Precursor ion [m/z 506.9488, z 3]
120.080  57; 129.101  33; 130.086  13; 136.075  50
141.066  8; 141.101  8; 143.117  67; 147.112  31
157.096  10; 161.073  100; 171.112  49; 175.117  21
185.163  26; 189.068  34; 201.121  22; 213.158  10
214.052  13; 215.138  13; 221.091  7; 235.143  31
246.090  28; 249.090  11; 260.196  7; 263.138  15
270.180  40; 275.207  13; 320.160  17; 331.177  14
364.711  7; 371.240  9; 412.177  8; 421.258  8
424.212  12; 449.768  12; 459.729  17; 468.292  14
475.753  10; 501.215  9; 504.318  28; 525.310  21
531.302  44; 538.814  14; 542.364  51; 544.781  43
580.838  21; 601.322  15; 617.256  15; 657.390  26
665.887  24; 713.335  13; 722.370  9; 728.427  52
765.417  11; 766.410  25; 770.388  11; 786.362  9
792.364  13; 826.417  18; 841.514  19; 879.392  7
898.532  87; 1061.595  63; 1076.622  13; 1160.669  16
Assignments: y1 at 147.112, y2 at 275.207, y5 at 542.364, y6 at 657.390, y7 at 728.427, y8 at 841.514, y8++ at 421.258, y9 at 898.532, y9++ at 449.768, y10 at 1061.595, y10++ at 531.302, y11 at 1160.669, y11++ at 580.838, y13++ at 665.887, b2 at 189.068, b3 at 246.090, y1-H2O at 129.101, y1-NH3 at 130.086, a2 at 161.073, int. GI-CO at 143.117, int. GI at 171.112, int. IV-CO at 185.163, int. IV at 213.158, int. YG at 221.091, int. VY-CO at 235.143, int. VY at 263.138, int. GIV at 270.180, int. VYG at 320.160, imm. Y at 136.075
Leading candidate: GMGIVYGLADGPLKK (very strong)
Theoretical neutral mass: 1517.8276 Da; Precursor mass error: -2.0 ppm; Explained intensity: 65%; Cleavages seen: 11 of 14; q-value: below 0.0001; Species: Caenorhabditis elegans

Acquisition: The sample derives from Caenorhabditis elegans. Sample details: material: embryos; treatment: heat stress (26 °C); extract: GFP-Trap immunoprecipitation. The sample was digested using trypsin. Acquisition: HCD on Orbitrap Exploris 480.